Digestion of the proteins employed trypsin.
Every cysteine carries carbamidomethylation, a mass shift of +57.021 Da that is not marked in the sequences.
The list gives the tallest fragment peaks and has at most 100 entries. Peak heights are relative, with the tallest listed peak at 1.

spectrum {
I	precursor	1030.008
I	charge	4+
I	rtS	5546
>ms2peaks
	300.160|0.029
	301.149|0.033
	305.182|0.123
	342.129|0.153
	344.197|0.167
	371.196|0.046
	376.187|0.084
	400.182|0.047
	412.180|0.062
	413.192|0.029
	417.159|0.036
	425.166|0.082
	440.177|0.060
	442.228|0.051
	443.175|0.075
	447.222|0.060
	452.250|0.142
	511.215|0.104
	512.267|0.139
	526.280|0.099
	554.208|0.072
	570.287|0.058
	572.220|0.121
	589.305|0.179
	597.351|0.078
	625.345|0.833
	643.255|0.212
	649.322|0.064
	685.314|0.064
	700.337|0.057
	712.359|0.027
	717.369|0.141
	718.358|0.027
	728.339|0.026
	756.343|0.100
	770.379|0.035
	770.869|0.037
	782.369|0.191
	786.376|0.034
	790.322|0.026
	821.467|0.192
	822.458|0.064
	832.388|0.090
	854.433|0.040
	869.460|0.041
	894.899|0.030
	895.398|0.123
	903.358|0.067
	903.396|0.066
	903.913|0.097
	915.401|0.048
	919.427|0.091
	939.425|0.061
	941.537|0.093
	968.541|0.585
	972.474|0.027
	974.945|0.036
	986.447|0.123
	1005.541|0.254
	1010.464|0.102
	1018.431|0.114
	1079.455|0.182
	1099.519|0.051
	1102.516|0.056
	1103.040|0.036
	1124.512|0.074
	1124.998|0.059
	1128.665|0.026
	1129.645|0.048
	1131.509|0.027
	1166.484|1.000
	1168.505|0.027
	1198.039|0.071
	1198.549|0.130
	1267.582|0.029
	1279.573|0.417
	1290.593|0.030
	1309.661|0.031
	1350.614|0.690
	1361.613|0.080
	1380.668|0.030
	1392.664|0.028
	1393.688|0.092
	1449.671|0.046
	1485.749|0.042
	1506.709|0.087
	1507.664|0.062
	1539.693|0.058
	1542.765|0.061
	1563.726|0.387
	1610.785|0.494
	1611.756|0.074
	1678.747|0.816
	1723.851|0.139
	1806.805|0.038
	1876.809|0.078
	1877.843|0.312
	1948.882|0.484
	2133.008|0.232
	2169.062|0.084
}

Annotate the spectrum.
y3 305.18
int(PED) 342.13
int(PVF) 344.20
int(IFD) 376.19
int(QHF) 413.19
int(DTEA) 417.16
int(PEDT) 443.18
int(AIFD) 447.22
y4 452.25
b5 526.28
int(PEDTE) 572.22
y5 589.31
a6 597.35
b6 625.35
int(PEDTEA) 643.26
y6-NH3 700.34
y6 717.37
b14^2+ 770.38
y15^2+ 782.37
b8 821.47
y7 832.39
y17-NH3^2+ 894.90
y8 919.43
b9 968.54
y9 1079.46
y31^3+ 1099.52
y10 1166.48
y11 1279.57
b37^3+ 1290.59
b12 1309.66
y12 1350.61
y13 1449.67
y14 1506.71
y15 1563.73
b15 1610.79
b16 1723.85

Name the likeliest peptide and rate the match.
LFGHAVPVFPEDTEAIFDLAAAQNGGVAISCSDQHFGTK, probability 90%